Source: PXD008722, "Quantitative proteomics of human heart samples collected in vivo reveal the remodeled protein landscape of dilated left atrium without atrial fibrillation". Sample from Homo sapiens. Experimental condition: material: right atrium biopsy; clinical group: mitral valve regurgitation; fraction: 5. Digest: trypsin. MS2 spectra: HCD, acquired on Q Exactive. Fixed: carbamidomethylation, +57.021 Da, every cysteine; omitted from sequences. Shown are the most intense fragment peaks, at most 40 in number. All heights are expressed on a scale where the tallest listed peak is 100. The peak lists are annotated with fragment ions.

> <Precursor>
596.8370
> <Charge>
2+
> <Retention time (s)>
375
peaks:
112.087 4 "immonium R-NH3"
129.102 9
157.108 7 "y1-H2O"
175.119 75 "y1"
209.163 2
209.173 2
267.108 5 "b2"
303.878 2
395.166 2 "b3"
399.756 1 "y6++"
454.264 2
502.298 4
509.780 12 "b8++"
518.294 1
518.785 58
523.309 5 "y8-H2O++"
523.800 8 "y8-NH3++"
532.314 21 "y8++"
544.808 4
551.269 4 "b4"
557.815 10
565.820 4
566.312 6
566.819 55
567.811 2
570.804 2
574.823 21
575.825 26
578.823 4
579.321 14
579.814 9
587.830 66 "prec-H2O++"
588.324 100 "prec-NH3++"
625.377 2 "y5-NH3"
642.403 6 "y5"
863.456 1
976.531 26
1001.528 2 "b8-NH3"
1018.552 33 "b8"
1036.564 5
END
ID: EHQRPTLRR
Estimated confidence: very likely
PTMs: none | Molecular formula: C49H85N21O14 | Calculated mass: 1191.6585 Da | Precursor mass error: +0.8 ppm | Matched intensity: 57% | Bonds covered: 5 of 8 | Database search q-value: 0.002 | Species: Homo sapiens | Order taken from the database: P5-R8